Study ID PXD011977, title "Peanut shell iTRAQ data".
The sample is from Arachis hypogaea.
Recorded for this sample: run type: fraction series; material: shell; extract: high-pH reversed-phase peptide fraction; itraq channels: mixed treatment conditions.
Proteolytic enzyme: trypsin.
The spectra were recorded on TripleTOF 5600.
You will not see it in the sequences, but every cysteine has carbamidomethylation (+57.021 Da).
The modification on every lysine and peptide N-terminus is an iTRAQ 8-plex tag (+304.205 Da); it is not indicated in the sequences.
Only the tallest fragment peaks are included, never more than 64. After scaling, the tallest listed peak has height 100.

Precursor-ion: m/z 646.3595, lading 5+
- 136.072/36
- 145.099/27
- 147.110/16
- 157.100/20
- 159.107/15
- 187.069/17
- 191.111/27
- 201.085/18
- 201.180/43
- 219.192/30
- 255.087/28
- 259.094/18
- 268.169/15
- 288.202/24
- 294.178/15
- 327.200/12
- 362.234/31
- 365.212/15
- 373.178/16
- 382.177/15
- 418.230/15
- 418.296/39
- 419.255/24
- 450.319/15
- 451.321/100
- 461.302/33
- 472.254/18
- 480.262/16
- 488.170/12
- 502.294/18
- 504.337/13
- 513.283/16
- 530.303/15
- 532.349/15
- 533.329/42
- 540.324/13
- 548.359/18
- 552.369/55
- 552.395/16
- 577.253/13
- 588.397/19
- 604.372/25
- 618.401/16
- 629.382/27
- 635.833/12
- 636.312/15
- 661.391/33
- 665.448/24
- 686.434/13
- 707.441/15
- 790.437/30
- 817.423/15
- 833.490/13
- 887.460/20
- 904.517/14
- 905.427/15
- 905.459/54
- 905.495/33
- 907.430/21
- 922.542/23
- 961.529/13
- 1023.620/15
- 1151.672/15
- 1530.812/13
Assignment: LN[+0.9840]AGEDPITAFVLSSEAALTGAELTK
Confidence: strong
Alternative assignments: none
Modified residues: deamidation on N2
Molecular formula: C129[13C]14H235N33[15N]2O48
Error: +5.5 ppm
Intensity explained: 34%
Cleavages seen: 11 of 25
Stretches of unproven order: P7-L19, G21-E23
Marked peaks: 268.169 y2-NH3++, 418.296 b1+, 451.321 y1+, 530.303 int PITAF, 533.329 b2+, 552.369 y2+, 604.372 b3+, 661.391 b4+, 665.448 y3+, 790.437 b5+, 887.460 b6-H2O+, 905.459 b6+, 922.542 y6+, 1023.620 y7+